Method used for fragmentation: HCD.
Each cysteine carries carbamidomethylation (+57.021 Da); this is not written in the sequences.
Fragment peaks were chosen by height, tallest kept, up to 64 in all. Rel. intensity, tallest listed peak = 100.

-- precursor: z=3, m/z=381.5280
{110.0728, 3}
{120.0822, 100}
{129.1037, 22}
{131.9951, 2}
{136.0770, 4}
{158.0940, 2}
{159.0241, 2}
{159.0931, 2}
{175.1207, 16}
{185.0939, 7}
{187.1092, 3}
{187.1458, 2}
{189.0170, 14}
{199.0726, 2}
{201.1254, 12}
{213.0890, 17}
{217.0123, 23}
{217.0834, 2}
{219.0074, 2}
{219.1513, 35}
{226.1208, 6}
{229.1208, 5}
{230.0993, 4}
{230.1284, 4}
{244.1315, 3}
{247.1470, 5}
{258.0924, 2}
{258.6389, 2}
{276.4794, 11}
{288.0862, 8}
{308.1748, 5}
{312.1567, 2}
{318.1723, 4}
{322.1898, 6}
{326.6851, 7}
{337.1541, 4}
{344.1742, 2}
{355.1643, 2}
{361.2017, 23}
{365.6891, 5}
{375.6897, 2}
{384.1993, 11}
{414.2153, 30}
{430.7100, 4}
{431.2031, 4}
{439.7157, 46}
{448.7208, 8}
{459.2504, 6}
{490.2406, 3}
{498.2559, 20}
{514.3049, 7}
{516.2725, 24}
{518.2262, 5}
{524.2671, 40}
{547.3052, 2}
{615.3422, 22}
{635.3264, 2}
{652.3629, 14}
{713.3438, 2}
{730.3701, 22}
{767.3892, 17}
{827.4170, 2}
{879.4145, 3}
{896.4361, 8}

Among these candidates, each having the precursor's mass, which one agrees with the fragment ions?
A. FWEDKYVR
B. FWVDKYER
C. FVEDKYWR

C; FVEDKYWR. The number of matched b and y ions is 2 for A, 2 for B and 11 for C.

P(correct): 99%
What each peak is:
175.1207 y1
361.2017 y2
524.2671 y3
652.3629 y4
326.6851 y4²⁺
767.3892 y5
384.1993 y5²⁺
896.4361 y6
448.7208 y6²⁺
498.2559 y7²⁺
247.1470 b2
158.0940 y1-NH3
344.1742 y2-NH3
318.1723 y4-NH3²⁺
375.6897 y5-NH3²⁺
879.4145 y6-NH3
439.7157 y6-H2O²⁺
219.1513 a2
201.1254 internal VE-CO
229.1208 internal VE
244.1315 internal DK
120.0822 imm F
136.0770 imm Y
159.0931 imm W
Probable second peptide in the scan: CGVPDVGHFR (3+, m/z 381.85): y2 322.1898, y3 459.2504, y4 516.2725, y5 615.3422, y6 730.3701